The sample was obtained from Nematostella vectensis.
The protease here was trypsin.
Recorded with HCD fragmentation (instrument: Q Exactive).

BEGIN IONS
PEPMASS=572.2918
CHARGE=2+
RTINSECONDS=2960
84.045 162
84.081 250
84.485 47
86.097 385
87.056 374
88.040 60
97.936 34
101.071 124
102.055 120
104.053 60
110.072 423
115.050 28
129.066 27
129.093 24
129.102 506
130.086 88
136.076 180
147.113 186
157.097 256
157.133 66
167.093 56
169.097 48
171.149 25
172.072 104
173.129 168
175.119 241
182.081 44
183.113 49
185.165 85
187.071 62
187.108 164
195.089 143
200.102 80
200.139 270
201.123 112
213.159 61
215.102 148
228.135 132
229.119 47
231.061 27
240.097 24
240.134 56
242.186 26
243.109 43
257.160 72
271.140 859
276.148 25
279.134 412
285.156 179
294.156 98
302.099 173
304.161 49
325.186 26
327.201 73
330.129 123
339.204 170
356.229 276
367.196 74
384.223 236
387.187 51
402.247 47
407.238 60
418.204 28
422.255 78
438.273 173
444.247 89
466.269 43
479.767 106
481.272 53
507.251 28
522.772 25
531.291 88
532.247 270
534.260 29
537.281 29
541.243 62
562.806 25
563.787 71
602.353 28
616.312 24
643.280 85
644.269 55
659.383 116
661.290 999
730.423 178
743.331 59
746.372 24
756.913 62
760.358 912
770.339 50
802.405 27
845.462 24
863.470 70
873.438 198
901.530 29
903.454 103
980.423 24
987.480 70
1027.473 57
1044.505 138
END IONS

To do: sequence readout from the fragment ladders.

Taking the precursor at m/z 572.2918 with its charge of 2+, we get a neutral mass of 1142.569 Da.

y fragments, read from the C-terminus, starting with one water and one proton (19.018):
y1 175.119: +156.101 = R
y2 304.161: +129.042 = E
y3 418.204: +114.043 = N
y4 532.247: +114.043 = N
y5 661.290: +129.043 = E
y6 760.358: +99.068 = V
y7 873.438: +113.080 = L/I
y8 987.480: +114.042 = N
y9 1044.505: +57.025 = G
Delta (MH+ - last y): 99.07 = V

b ladder (N-terminus first), start = proton (1.007):
b ion 157.097: +156.090 = a gap (could be R, or G + V, in either order)
b ion 271.140: +114.043 = N
b ion 384.223: +113.083 = L/I

VGNLVENNER is the matched peptide, and its calculated mass is 1142.568 Da. These steps cannot tell L from I.

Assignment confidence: confident, 99%
Peak labels: [(84.045, "E-H2O immonium"), (86.097, "L/I immonium"), (87.056, "N immonium"), (102.055, "E immonium"), (129.102, "a2"), (157.097, "b2"), (172.072, "internal GN"), (175.119, "y1"), (185.165, "internal LV-CO"), (200.139, "internal NL-CO"), (201.123, "internal VE-CO"), (213.159, "internal LV"), (228.135, "internal NL"), (229.119, "internal VE"), (271.140, "b3"), (285.156, "internal GNL"), (304.161, "y2"), (327.201, "internal NLV"), (356.229, "a4"), (367.196, "b4-NH3"), (384.223, "b4"), (418.204, "y3"), (466.269, "b5-NH3"), (532.247, "y4"), (643.280, "y5-H2O"), (644.269, "y5-NH3"), (661.290, "y5"), (743.331, "y6-NH3"), (760.358, "y6"), (873.438, "y7"), (987.480, "y8"), (1027.473, "y9-NH3"), (1044.505, "y9")]